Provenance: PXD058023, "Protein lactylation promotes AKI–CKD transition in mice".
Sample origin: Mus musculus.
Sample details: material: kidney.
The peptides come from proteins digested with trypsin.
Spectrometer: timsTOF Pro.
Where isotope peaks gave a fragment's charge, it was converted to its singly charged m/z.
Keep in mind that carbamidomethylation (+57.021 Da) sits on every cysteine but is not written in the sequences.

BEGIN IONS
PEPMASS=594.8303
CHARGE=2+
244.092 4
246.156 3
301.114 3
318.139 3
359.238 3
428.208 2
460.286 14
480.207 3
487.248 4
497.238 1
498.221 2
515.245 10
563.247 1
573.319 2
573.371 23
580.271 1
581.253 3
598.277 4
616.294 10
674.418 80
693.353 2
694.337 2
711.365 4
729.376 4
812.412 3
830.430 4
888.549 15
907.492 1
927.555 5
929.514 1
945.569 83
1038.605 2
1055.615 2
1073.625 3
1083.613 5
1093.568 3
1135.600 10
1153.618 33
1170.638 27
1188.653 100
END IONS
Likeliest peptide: DQGK(hib)TLTLAR
Posterior probability: 90%
PTMs: hydroxyisobutyrylation on K4 | Chemical formula: C50H89N15O18 | Theoretical neutral mass: 1187.6510 Da | Precursor error: -4.2 ppm | Backbone bonds with an ion: 8 of 9 | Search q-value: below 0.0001 | Protein match: 2-aminomuconic semialdehyde dehydrogenase (Aldh8a1, Q8BH00) | Location: 94-103 | Measured neutral mass: 1187.646 Da | Order not fixed by the main ion series: A9-R10
What each peak is: 244.092 -> b2; 246.156 -> y2; 301.114 -> b3; 359.238 -> y3; 460.286 -> y4; 487.248 -> a4; 497.238 -> b4-H2O; 498.221 -> b4-NH3; 515.245 -> b4; 573.371 -> y5; 598.277 -> b5-H2O; 616.294 -> b5; 674.418 -> y6; 711.365 -> b6-H2O; 729.376 -> b6; 812.412 -> b7-H2O; 830.430 -> b7; 888.549 -> y7; 927.555 -> y8-H2O; 945.569 -> y8; 1055.615 -> y9-H2O; 1073.625 -> y9; 1188.653 -> parent